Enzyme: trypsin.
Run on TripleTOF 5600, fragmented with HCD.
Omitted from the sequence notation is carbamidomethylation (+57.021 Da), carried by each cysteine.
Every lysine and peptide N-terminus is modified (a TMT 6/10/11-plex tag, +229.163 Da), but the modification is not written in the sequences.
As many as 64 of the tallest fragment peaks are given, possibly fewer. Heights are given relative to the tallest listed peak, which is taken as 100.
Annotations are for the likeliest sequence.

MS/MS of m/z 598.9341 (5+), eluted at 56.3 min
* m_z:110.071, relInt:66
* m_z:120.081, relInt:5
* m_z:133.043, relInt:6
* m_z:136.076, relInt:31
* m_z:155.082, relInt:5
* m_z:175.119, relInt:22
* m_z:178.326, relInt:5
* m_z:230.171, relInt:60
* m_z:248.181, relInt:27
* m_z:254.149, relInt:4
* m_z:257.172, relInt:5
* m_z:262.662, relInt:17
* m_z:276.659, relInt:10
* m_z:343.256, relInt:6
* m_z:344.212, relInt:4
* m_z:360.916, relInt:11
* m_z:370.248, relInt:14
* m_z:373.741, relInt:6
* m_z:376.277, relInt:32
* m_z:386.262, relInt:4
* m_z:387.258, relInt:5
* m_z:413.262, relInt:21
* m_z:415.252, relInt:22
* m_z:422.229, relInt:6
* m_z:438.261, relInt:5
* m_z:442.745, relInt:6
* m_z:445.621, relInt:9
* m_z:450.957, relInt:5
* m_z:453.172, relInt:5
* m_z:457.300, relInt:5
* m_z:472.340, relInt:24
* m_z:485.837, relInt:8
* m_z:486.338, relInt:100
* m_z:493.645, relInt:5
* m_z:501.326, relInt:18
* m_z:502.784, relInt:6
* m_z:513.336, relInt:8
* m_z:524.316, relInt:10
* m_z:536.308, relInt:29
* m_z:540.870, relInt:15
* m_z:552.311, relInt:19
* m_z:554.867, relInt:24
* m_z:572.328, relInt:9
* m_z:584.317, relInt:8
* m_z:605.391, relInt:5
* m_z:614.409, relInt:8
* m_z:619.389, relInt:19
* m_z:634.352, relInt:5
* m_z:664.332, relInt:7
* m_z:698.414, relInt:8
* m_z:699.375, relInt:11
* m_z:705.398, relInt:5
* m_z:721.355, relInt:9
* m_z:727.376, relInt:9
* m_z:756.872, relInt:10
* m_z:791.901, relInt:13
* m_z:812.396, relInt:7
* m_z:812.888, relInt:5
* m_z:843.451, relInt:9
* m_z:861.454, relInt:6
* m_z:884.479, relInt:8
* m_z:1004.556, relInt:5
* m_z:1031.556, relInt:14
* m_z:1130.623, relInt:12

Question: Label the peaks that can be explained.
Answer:
imm. H: 110.07
imm. C(cam): 133.04
imm. Y: 136.08
y1: 175.12
whole tag: 230.17
b1: 343.26
b6+++: 370.25
y4++: 373.74
b7+++: 413.26
y5++: 438.26
b8+++: 450.96
b5++: 486.34
b9+++: 493.65
b3: 501.33
y6++: 502.78
b6++: 554.87
y7++: 584.32
b4: 614.41
b7++: 619.39
y8++: 664.33
y9++: 721.36
y10++: 756.87
y11-NH3++: 812.40
y6: 1004.56

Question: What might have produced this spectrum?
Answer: {"LTGIKHELQANCYEEVKDR": "99%"}

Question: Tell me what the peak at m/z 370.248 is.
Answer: At m/z 370.248: b6+++, corresponding to the first 6 residues (LTGIKH), charge 3+.

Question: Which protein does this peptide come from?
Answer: Cofilin-1 (CFL1, P23528), residues 128 to 146.

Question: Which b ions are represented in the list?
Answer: b1, b3, b4, b5, b6, b7, b8 and b9.

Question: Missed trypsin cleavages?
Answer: 2; cleavage was missed after K5 and K17.